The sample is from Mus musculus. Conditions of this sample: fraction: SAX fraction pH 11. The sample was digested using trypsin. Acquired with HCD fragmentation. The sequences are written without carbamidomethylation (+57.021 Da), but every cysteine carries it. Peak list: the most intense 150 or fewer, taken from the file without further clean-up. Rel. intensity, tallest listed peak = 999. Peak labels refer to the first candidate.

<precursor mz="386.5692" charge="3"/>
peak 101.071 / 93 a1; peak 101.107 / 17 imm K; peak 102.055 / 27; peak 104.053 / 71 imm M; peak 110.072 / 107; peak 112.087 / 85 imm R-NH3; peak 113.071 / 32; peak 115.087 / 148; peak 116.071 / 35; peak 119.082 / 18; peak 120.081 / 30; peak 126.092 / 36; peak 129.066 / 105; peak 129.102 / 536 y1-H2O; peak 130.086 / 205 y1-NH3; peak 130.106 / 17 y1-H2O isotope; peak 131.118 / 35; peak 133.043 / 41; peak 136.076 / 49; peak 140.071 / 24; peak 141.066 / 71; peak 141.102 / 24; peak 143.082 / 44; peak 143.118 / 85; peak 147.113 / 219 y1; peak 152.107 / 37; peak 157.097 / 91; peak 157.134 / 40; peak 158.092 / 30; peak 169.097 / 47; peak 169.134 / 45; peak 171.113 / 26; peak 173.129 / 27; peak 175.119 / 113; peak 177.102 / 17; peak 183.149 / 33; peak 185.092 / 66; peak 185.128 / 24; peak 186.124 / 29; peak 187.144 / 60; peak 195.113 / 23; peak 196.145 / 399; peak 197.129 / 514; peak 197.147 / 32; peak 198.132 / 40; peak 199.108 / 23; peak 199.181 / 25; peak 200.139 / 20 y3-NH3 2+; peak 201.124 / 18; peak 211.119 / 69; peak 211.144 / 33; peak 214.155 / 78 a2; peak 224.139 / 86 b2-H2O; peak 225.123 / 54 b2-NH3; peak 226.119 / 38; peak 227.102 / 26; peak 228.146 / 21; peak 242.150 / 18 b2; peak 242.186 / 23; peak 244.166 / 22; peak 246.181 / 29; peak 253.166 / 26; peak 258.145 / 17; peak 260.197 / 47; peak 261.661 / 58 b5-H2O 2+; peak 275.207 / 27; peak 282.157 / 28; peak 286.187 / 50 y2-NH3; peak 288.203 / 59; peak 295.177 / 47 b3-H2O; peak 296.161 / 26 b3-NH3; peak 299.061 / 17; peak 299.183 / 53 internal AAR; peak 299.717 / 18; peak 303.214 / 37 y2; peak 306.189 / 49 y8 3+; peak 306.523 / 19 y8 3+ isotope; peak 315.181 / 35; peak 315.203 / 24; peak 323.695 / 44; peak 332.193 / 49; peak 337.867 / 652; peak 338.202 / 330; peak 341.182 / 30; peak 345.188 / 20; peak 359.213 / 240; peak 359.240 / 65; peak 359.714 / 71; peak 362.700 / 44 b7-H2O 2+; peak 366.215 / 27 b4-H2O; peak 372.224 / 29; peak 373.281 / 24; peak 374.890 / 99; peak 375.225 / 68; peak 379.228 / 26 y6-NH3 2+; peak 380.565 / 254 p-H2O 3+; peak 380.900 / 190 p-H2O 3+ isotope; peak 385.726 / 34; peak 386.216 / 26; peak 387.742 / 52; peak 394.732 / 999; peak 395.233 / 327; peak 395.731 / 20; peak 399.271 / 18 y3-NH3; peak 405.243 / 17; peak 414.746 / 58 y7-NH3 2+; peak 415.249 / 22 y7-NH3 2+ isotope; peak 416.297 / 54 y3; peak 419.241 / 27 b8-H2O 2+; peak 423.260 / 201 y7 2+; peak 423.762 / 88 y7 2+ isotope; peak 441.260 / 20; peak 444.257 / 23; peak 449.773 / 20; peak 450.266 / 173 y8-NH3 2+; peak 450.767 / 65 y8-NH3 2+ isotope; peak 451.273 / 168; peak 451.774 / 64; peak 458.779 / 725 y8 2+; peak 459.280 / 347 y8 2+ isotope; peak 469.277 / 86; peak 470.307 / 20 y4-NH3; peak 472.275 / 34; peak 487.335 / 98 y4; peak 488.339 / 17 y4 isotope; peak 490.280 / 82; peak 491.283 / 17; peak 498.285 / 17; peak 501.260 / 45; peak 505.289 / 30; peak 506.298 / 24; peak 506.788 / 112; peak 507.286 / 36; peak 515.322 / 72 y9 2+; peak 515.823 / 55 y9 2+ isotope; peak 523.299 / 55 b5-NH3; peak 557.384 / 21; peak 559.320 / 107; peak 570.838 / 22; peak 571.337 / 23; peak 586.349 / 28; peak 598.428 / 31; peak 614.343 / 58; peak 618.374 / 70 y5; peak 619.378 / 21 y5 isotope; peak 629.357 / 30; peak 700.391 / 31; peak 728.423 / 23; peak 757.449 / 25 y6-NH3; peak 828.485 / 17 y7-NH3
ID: QLAARMAIRK (near certain)
Modifications: none
Calculated mass: 1156.6863 Da
Mass error: -0.4 ppm
Matched intensity: 38%
Organism: Mus musculus
Order not fixed by the main ion series: A4-R5